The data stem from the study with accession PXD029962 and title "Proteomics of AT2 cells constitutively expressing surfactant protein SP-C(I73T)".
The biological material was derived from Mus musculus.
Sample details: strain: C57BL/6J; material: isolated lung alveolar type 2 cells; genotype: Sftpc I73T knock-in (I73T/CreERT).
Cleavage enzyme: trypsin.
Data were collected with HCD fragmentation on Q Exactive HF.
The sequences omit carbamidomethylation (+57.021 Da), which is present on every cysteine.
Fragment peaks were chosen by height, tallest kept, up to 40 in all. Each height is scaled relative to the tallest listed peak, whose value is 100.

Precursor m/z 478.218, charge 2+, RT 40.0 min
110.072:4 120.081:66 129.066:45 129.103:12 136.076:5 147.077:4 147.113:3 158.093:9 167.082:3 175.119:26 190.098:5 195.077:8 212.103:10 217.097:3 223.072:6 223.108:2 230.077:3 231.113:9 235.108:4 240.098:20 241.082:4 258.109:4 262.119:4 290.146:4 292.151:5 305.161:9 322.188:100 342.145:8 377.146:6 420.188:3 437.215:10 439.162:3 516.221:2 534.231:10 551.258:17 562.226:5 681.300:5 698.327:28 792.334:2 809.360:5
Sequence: EQFNDFR
Confidence: 0.99
PTMs: none
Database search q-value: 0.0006
Neutral mass: 954.421 Da
Order taken from the database: E1-Q2
Identified fragments: 120.08 imm. F | 158.09 y1-NH3 | 175.12 y1 | 230.08 ND internal | 240.10 b2-H2O | 241.08 b2-NH3 | 258.11 b2 | 262.12 FN internal | 305.16 y2-NH3 | 322.19 y2 | 377.15 FND internal | 420.19 y3-NH3 | 437.22 y3 | 534.23 y4-NH3 | 551.26 y4 | 681.30 y5-NH3 | 698.33 y5 | 809.36 y6-NH3